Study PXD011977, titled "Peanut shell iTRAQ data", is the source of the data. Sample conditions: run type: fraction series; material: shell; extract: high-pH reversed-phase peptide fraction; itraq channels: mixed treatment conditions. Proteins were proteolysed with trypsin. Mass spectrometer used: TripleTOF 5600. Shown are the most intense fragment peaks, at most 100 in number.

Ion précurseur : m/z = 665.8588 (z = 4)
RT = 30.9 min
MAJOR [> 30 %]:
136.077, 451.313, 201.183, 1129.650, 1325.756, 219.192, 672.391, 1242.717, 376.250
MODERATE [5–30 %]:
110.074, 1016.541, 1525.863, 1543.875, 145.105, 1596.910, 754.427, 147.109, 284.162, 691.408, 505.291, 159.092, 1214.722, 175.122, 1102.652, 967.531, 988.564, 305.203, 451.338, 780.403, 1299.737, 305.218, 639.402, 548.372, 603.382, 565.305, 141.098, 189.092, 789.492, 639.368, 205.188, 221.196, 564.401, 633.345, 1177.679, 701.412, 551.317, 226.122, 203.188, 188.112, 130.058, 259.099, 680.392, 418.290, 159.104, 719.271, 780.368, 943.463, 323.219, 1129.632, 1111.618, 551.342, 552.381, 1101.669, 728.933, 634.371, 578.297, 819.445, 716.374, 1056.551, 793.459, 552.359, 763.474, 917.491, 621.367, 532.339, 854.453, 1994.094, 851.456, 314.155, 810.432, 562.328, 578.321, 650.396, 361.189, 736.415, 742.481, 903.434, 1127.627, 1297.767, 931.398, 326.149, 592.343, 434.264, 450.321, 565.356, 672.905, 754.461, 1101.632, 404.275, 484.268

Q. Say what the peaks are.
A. 451.313: y1, 552.359: y2, 639.402: y3, 754.427: y4, 917.491: y5, 376.250: b1, 562.328: b2, 1016.541: b6, 1129.650: b7, 1242.717: b8, 672.391: b9²⁺, 728.933: b10²⁺, 1543.875: b11, 736.415: y4-H2O, 701.412: b3-NH3, 1111.618: b7-H2O, 1325.756: b9-H2O, 1525.863: b11-H2O, 1596.910: b12-H2O, 988.564: a6, 136.077: immonium Y, 159.092: immonium W

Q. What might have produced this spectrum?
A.
- (itraq8)-AWRPNSLITLSAEYDSTK(itraq8) - 0.99

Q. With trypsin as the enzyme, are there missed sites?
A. Missed sites: 0.